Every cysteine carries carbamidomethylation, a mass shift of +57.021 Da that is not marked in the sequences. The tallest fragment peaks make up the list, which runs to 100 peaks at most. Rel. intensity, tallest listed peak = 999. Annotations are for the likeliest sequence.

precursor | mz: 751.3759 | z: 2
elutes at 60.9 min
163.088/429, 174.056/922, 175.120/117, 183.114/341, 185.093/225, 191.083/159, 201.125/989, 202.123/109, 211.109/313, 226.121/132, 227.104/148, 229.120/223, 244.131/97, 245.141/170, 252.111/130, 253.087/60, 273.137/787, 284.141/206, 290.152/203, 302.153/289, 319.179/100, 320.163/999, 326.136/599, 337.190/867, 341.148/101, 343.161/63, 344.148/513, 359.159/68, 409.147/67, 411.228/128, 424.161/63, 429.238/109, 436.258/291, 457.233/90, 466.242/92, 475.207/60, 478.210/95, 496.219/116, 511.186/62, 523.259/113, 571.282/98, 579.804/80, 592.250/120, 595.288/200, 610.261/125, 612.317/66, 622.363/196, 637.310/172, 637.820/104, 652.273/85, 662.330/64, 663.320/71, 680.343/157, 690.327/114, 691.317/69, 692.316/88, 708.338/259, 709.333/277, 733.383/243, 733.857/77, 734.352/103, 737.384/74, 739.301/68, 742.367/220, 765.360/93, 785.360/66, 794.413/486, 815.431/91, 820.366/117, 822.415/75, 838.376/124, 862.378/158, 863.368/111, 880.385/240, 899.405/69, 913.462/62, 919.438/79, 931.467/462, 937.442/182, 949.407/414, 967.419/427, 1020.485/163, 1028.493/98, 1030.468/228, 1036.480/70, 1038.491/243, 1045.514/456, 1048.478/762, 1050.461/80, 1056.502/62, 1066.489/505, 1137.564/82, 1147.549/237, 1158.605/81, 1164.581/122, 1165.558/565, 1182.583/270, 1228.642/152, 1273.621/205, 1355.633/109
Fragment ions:
ion	m/z
y(2)+ +W[Trp->Kynurenin]K	337.190
y(3)+ +V	436.258
y(5)+ +SV	622.363
y(6)+ +D	737.384
y(7)+ +G	794.413
y(8)+ +H	931.467
y(8)++	466.242
y(9)+ +N	1045.514
y(9)++	523.259
y(10)+ +I	1158.605
y(10)++	579.804
y(11)+ +D	1273.621
y(11)++	637.310
b(2)+ +EV	229.120
b(3)+ +D	344.148
b(4)+ +I	457.233
b(5)+ +N	571.282
b(6)+ +H	708.338
b(7)+ +G	765.360
b(8)+ +D	880.385
b(9)+ +S	967.419
b(10)+ +V	1066.489
b(11)+ +V	1165.558
b(12)+ +W[Trp->Kynurenin]	1355.633
y(2)-H2O+	319.179
y(2)-NH3+	320.163
y(8)-H2O+	913.462
y(9)-NH3+	1028.493
b(2)-H2O+	211.109
b(3)-H2O+	326.136
b(6)-H2O+	690.327
b(6)-NH3+	691.317
b(8)-H2O+	862.378
b(8)-NH3+	863.368
b(9)-H2O+	949.407
b(9)-H2O++	475.207
b(10)-H2O+	1048.478
b(11)-H2O+	1147.549
a(2)+	201.125
a(4)+	429.238
a(6)+	680.343
a(10)+	1038.491
a(11)+	1137.564
p-H2O++	742.367
internal NH	252.111
internal VW[Trp->Kynurenin]	290.152
internal GDSV	359.159
internal NHGD	424.161
Candidate: EVDINHGDSVVW[Trp->Kynurenin]K 0.90
PTMs: oxidation to kynurenine on W12
Chemical formula: C65H100N18O23
Precursor mass error: +10.9 ppm
Matched intensity: 61%
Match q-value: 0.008
Taxon: Bombyx mori
Neutral mass: 1500.737 Da

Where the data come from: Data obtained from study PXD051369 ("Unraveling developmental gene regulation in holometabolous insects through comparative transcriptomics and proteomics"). The material is from Bombyx mori. The sample: material: whole animal; time: egg, freshly laid (white); stage: egg. enzyme=trypsin. Spectra were recorded on Orbitrap Exploris 480 using HCD fragmentation.